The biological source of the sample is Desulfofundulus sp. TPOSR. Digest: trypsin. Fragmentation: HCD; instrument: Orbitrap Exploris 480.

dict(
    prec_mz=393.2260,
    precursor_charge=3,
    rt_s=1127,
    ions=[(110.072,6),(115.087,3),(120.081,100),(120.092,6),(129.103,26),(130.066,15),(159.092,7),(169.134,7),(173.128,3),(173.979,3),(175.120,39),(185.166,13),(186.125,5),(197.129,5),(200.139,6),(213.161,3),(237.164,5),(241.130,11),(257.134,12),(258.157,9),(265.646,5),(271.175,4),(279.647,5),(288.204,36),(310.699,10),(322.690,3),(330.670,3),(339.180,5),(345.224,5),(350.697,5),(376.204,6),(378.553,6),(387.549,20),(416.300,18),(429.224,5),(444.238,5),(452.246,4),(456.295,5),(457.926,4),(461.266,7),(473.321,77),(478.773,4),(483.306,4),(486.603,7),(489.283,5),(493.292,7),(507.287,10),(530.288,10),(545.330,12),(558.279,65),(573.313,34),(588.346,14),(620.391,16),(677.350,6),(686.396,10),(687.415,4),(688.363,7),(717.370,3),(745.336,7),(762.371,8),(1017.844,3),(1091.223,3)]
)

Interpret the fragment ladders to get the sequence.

In neutral form, the 3+ precursor at m/z 393.2260 has a mass of 1176.656 Da.

y fragments, read from the C-terminus, starting with one water and one proton (19.018):
y1 175.120: +156.102 = R
y2 288.204: +113.084 = L/I
y3 416.300: +128.096 = K
y4 473.321: +57.021 = G
y5 620.391: +147.070 = F
Between the last y ion and the whole peptide (MH+): 557.27 = unidentified residues

Reading the b ions from the N-terminus, with a proton (1.007) as the start:
b2 258.157: +257.150 = a gap consistent with E + K, or R + T
b3 444.238: +186.081 = W
b4 558.279: +114.041 = N
b6 762.371: +204.092 = a gap consistent with F + G
Subtract the last b ion from the whole peptide (MH+, less water): 397.28 = unidentified residues

From these steps alone: <gap 257.150>WNFGKLR. L is written for L/I.

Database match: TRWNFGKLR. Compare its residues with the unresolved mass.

The gap of 257.150 is TR, calculated 257.149.
Its calculated mass is 1176.652 Da, and the precursor gives 1176.656.

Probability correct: 99%
Annotated peaks: 120.081: immonium F, 159.092: immonium W, 175.120: y1, 186.125: internal GK, 200.139: y3-NH3^2, 237.164: y4^2, 241.130: b2-NH3, 258.157: b2, 271.175: y2-NH3, 279.647: b4^2, 288.204: y2, 310.699: y5^2, 387.549: parent-NH3^3, 416.300: y3, 444.238: b3, 452.246: y7-NH3^2, 456.295: y4-NH3, 473.321: y4, 530.288: a4, 558.279: b4, 620.391: y5, 762.371: b6